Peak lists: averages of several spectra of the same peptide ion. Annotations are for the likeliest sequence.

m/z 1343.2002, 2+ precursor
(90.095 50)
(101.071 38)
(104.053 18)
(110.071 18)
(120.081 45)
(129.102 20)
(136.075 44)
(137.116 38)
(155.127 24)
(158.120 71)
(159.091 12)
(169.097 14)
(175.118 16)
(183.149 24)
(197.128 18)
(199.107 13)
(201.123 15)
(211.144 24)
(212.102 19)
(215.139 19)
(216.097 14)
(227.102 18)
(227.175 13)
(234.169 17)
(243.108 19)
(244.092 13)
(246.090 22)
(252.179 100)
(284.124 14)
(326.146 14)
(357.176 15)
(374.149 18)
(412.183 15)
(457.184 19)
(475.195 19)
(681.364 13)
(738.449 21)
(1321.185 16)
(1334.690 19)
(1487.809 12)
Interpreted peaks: 738.45 (y7); 246.09 (b2); 374.15 (b3); 475.20 (b4); 1487.81 (y13-H2O); 457.18 (b4-H2O); 1334.69 (precursor-NH3 2+); 101.07 (Q immonium); 104.05 (M immonium); 120.08 (F immonium)
Peptide: MNQTLLSSFGTPFER(+10.01)VENALAALR(+10.01)
Match probability: 60%
Competing matches: none of these, 40%

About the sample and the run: Species of origin: Escherichia coli. The fragments were produced by HCD.